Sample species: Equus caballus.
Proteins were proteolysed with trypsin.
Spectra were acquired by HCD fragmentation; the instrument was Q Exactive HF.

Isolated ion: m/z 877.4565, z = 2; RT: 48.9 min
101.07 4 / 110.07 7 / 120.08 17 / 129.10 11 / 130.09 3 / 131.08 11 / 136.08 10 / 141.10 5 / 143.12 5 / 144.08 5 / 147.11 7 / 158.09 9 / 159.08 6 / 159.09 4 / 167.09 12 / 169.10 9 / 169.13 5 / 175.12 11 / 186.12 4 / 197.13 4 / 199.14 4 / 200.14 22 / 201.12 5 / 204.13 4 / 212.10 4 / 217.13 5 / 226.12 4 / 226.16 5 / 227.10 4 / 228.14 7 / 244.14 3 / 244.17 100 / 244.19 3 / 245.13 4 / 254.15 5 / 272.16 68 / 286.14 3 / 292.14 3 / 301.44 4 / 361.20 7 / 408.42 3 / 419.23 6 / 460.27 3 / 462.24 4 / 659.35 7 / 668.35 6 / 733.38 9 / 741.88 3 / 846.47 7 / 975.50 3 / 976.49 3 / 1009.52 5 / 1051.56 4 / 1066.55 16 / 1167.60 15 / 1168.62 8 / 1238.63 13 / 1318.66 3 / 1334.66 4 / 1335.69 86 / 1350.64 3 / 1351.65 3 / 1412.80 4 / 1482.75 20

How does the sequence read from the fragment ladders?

Since the precursor at m/z 877.4565 has charge 2+, its neutral mass is 1752.898 Da.

y fragments, read from the C-terminus, starting with one water and one proton (19.018):
y1 175.12: +156.10 = R
y2 361.20: +186.08 = W
y3 460.27: +99.07 = V
y5 733.38: +273.11 = perhaps C(+57.02) + L/I, or S + W (order unknown)
y6 846.47: +113.09 = L/I
y7 1009.52: +163.05 = Y
y8 1066.55: +57.03 = G
y9 1167.60: +101.05 = T
y10 1238.63: +71.03 = A
y11 1335.69: +97.06 = P
y12 1482.75: +147.06 = F
Spacing between the final y ion and MH+: 271.16 = residues left unassigned

From a start of one proton (1.007), the b ions read from the N-terminal end:
b1 159.08: +158.07 = T with the terminal +57.02
b2 272.16: +113.08 = L/I
b3 419.23: +147.07 = F

Putting the steps together: [Carbamidomethyl]-TLFPATGYL<273.11>VWR. This is not a full sequence. L = Leu or Ile.

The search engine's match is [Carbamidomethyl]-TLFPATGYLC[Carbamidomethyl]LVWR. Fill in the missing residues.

C[Carbamidomethyl]L weighs 273.115, for the gap of 273.11.
Total: 1752.902 Da calculated, 1752.898 Da from the precursor.

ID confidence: 0.85
Matched peaks:
120.08 → F immonium
131.08 → a1
136.08 → Y immonium
141.10 → internal PA-CO
158.09 → y1-NH3
159.08 → b1
159.09 → W immonium
169.10 → internal PA
175.12 → y1
217.13 → internal FP-CO
244.17 → a2
245.13 → internal FP
254.15 → b2-H2O
272.16 → b2
361.20 → y2
419.23 → b3
460.27 → y3
659.35 → y11-H2O^2
668.35 → y11^2
733.38 → y5
741.88 → y12^2
846.47 → y6
1009.52 → y7
1066.55 → y8
1167.60 → y9
1238.63 → y10
1318.66 → y11-NH3
1335.69 → y11
1482.75 → y12